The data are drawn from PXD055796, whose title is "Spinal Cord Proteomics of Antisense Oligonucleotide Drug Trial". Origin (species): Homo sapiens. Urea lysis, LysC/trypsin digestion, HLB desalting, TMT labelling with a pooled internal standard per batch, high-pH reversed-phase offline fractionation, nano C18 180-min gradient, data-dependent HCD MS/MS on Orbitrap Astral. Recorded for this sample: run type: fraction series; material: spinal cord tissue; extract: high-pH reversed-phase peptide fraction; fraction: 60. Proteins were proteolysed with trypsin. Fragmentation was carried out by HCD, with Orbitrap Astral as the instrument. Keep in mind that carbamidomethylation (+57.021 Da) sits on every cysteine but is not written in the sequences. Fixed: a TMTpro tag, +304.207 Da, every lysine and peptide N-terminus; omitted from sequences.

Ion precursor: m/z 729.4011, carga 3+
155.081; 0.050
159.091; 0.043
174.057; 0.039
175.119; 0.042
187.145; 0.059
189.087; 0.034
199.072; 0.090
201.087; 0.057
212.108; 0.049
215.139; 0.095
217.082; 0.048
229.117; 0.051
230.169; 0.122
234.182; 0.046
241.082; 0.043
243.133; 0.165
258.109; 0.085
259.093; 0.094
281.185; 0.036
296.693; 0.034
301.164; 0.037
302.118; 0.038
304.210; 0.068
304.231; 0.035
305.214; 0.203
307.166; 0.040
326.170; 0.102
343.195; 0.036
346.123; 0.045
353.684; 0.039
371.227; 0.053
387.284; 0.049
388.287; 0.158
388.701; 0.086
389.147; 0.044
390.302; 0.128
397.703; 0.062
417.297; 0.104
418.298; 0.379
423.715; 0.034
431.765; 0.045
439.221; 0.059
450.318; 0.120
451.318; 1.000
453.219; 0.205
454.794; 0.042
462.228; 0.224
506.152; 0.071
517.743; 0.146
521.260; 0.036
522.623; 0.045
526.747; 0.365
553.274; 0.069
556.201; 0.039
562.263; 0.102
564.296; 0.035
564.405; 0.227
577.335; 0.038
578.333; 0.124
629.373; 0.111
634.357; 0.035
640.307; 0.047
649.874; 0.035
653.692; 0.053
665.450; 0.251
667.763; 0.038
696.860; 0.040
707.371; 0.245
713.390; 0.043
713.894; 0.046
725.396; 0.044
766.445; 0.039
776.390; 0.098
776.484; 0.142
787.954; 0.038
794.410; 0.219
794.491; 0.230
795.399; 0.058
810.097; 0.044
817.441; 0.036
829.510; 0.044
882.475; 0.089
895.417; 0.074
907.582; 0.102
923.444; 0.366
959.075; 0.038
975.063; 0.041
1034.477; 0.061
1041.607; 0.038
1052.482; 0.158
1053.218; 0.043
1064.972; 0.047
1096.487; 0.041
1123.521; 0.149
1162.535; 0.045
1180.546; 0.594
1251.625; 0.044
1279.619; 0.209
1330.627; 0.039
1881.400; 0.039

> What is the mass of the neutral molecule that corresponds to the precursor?
It comes to 2185.181 Da, via (m/z − 1.00728) × 3.

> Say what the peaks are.
- 187.145: int TI-CO
- 189.087: int ES-CO
- 199.072: int ES-H2O
- 201.087: int EA
- 215.139: int TI
- 217.082: int ES
- 241.082: int EE-H2O
- 243.133: int IE
- 258.109: int EAG
- 259.093: int EE
- 305.214: cleaved tag
- 346.123: int ESE
- 390.302: a1
- 418.298: b1
- 451.318: y1
- 506.152: int CESE
- 564.405: y2
- 578.333: b2
- 665.450: y3
- 707.371: b3
- 776.390: b4-H2O
- 776.484: y4-H2O
- 794.410: b4
- 794.491: y4
- 907.582: y5
- 923.444: b5
- 1034.477: b6-H2O
- 1052.482: b6
- 1123.521: b7
- 1162.535: b8-H2O
- 1180.546: b8
- 1251.625: a9
- 1279.619: b9

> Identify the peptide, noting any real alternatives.
LCESEEAGVIETIK
Match probability: 99%
Could also be: none in contention

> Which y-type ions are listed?
y1, y2, y3, y4 and y5.

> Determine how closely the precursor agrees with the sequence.
That is an error of +0.8 ppm, since the calculated m/z is 729.4005.

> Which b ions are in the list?
b1, b2, b3, b4, b5, b6, b7, b8 and b9.

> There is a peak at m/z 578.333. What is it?
It is b2 at m/z 578.333: the first 2 residues (LC), charge 1+.